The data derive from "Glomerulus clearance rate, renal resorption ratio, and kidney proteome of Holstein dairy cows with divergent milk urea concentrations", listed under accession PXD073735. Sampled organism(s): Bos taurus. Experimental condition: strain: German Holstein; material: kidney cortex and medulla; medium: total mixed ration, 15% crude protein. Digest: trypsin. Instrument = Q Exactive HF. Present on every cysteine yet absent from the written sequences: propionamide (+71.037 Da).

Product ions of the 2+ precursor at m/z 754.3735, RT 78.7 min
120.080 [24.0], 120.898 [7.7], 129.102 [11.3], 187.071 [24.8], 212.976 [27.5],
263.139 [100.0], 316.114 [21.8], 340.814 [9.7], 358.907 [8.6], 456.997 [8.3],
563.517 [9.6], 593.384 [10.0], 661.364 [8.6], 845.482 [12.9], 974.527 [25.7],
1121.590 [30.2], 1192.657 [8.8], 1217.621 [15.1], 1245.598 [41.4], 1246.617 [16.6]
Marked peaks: 263.14 y2 +PF, 661.36 y5 +RIE, 845.48 y7 +AL, 974.53 y8 +E, 1121.59 y9 +F, 1192.66 y10 +A, 187.07 b2 +AD, 316.11 b3 +E, 1245.60 b11, 120.08 Imm-F
Match: ADEAFEALRIEPF (confident, 99%)
Chemical formula: C69H102N16O22
Theoretical neutral mass: 1506.7355 Da
Share of listed intensity explained: 71%
Precursor neutral mass: 1506.732 Da